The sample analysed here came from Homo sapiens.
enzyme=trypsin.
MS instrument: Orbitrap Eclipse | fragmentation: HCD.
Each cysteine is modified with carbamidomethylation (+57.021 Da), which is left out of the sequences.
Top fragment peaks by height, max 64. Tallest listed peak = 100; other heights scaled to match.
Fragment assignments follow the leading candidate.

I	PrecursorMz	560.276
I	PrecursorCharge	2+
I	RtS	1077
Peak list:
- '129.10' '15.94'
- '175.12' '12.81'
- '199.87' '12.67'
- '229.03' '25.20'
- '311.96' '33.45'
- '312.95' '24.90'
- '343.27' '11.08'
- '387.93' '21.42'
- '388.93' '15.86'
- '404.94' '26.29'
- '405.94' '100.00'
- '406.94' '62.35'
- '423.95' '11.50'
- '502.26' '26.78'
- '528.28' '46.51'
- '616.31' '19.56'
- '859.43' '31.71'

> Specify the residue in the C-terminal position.
The residue is arginine (R).

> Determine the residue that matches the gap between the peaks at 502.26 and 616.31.
The observed gap, 114.05, agrees with the residue mass of asparagine (N), 114.04.

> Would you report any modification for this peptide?
Yes, it carries oxidation on M1.

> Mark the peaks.
175.12 y_1 +R
502.26 y_4 +PET
616.31 y_5 +N
859.43 y_7 +DK
528.28 p-CH4SO++

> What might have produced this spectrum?
M[Oxidation]LDKNPETR
Confidence: almost certain, 99%
Not ruled out: none in contention

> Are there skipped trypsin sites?
Count: 1. Location: after K4.

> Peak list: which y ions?
y1, y4, y5 and y7.